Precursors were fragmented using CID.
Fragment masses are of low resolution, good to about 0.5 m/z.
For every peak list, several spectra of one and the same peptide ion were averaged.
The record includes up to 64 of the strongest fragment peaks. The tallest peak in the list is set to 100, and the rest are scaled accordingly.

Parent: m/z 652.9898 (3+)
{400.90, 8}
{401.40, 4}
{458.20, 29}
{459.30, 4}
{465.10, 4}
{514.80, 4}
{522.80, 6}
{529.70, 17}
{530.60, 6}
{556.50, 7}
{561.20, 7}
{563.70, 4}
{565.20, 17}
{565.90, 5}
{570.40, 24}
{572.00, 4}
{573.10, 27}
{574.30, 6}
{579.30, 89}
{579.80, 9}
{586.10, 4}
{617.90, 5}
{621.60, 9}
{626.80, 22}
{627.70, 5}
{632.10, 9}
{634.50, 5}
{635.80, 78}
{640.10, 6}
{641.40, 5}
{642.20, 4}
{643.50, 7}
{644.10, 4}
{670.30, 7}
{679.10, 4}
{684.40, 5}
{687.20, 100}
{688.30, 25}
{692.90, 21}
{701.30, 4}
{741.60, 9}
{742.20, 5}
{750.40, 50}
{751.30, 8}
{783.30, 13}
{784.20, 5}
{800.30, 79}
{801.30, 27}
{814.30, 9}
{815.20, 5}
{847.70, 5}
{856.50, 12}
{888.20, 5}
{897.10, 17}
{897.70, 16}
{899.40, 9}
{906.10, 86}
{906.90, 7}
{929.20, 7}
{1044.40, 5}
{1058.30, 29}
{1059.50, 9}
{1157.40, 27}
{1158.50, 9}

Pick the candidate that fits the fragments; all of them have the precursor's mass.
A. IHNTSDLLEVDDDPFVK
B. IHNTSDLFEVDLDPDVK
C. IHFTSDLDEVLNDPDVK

Best fit: C

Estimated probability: 0.99
Identified fragments:
400.90 → y7²⁺
458.20 → y4
459.30 → y4 M+1
465.10 → b8²⁺
514.80 → y9²⁺
529.70 → b9²⁺
570.40 → b10-H2O²⁺
573.10 → y5
579.30 → b10²⁺
586.10 → b5
626.80 → b11-H2O²⁺
635.80 → b11²⁺
687.20 → y6
688.30 → y6 M+1
692.90 → b12²⁺
701.30 → b6
750.40 → b13²⁺
783.30 → y7-NH3
784.20 → y7-NH3 M+1
800.30 → y7
801.30 → y7 M+1
814.30 → b7
815.20 → b7 M+1
856.50 → b15²⁺
899.40 → y8
906.10 → b16²⁺
1058.30 → b9
1059.50 → b9 M+1
1157.40 → b10
1158.50 → b10 M+1